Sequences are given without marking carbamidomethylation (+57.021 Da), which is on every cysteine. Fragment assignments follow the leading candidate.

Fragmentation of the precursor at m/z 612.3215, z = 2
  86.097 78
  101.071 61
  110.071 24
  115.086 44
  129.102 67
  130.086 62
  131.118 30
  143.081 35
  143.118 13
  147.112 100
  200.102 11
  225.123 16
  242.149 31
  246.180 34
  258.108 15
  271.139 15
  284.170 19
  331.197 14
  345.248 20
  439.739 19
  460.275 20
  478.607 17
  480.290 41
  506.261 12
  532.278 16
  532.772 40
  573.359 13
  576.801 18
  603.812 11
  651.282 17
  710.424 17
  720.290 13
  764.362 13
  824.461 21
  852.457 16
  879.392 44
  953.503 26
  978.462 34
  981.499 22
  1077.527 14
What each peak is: 147.112 is y1; 86.097 is Imm-L/I; 129.102 is y1-H2O; 130.086 is y1-NH3; 101.071 is Imm-Q; 879.392 is b8; 115.086 is a2; 532.772 is y9-NH3++; 143.081 is b2; 978.462 is b9; 246.180 is y2; 953.503 is y8; 110.071 is Imm-H; 824.461 is y7; 460.275 is y4; 345.248 is y3; 576.801 is y10++; 710.424 is y6; 651.282 is b6; 532.278 is y9-H2O++; 258.108 is internal QE; 271.139 is b3; 1077.527 is b10; 764.362 is b7; 573.359 is y5; 200.102 is internal AQ; 603.812 is precursor-NH3++
Call: AAQENHIDVVK - firm, 99%
PTMs: none; Chemical formula: C52H86N16O18; Intensity explained: 77%; Backbone bonds with an ion: 10 of 10; Protein: Ankyrin-2 (Ank2, Q8C8R3); Organism: Mus musculus; Peptide ends: one end was not made by the enzyme; Order not fixed by the main ion series: none

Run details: Biological source: Mus musculus. Digestion protease: trypsin. Instrument: Q Exactive Plus, HCD.